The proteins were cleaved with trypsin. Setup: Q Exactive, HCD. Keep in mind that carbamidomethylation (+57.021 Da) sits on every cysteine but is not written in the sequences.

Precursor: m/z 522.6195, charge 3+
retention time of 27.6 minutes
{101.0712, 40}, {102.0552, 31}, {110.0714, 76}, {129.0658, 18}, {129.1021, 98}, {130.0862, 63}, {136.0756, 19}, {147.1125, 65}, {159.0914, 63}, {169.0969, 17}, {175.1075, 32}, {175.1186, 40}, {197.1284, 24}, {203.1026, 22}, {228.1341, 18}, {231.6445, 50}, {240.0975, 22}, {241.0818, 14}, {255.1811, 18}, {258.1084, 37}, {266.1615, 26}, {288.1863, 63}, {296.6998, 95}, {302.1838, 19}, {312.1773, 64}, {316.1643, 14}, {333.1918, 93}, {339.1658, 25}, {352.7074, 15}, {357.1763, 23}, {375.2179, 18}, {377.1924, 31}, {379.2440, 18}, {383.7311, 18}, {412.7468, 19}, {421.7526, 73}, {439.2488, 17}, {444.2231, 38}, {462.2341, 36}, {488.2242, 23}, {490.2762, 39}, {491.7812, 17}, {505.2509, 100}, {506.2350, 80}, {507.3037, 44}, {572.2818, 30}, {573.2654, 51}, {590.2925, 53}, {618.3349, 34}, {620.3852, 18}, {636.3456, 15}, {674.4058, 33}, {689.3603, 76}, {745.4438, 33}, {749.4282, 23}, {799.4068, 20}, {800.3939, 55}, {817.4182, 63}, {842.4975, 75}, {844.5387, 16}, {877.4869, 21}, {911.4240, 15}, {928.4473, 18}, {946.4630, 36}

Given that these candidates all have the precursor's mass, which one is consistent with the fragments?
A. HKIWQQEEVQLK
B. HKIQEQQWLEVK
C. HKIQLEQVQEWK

HKIQLEQVQEWK, option C.

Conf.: 99%
Fragment matches: 101.0712 [imm(Q)] | 102.0552 [imm(E)] | 110.0714 [imm(H)] | 129.1021 [y1-H2O] | 130.0862 [y1-NH3] | 147.1125 [y1] | 159.0914 [imm(W)] | 228.1341 [int(QV)] | 240.0975 [int(EQ-H2O)] | 258.1084 [int(EQ)] | 266.1615 [b2] | 302.1838 [b5-NH3^2] | 316.1643 [y2-NH3] | 333.1918 [y2] | 339.1658 [int(EQV-H2O)] | 357.1763 [int(EQV)] | 375.2179 [b6^2] | 379.2440 [b3] | 439.2488 [b7^2] | 444.2231 [y3-H2O] | 462.2341 [y3] | 490.2762 [b4-NH3] | 507.3037 [b4] | 572.2818 [y4-H2O] | 573.2654 [y4-NH3] | 590.2925 [y4] | 620.3852 [b5] | 689.3603 [y5] | 749.4282 [b6] | 799.4068 [y6-H2O] | 800.3939 [y6-NH3] | 817.4182 [y6] | 877.4869 [b7] | 928.4473 [y7-H2O] | 946.4630 [y7]